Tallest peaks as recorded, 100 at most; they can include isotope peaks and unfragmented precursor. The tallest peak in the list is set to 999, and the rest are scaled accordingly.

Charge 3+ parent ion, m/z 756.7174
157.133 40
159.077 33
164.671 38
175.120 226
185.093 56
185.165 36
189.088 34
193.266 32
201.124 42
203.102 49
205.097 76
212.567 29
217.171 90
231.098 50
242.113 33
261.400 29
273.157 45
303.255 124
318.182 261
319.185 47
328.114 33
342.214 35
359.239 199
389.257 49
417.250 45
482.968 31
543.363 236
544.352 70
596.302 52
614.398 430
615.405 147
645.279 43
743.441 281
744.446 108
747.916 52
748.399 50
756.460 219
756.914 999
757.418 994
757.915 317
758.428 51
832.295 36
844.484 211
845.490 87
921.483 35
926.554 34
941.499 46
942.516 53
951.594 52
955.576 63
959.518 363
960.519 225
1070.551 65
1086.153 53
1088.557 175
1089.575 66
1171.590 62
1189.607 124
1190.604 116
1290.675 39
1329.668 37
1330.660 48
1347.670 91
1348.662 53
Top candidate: FGIVTSSAGTGTTEDTEAK[Propionyl]K[Propionyl]R 90%
Modifications: propionylation on K19 and propionylation on K20
Molecular formula: C96H158N26O37
Theoretical neutral mass: 2267.1281 Da
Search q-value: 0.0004
Taxon: Homo sapiens
Measured neutral mass: 2267.130 Da
Identified fragments: 159.08 = int SA; 175.12 = y1; 185.09 = int TT-H2O; 189.09 = int TS; 201.12 = int VT; 203.10 = int TT; 205.10 = b2; 231.10 = int TE; 318.18 = b3; 319.19 = b3 M+1; 342.21 = y2-NH3; 359.24 = y2; 389.26 = a4; 417.25 = b4; 543.36 = y3; 614.40 = y4; 615.41 = y4 M+1; 743.44 = y5; 744.45 = y5 M+1; 844.48 = y6; 845.49 = y6 M+1; 941.50 = y7-H2O; 959.52 = y7; 960.52 = y7 M+1; 1070.55 = y8-H2O; 1088.56 = y8; 1171.59 = y9-H2O; 1189.61 = y9; 1190.60 = y9 M+1; 1329.67 = y11-H2O; 1330.66 = y11-NH3; 1347.67 = y11; 1348.66 = y11 M+1

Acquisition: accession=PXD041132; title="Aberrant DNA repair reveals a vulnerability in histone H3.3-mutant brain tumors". Sample organism: Homo sapiens. Conditions of this sample: run type: blank. Proteins were digested with trypsin. Acquired on Q Exactive HF with HCD.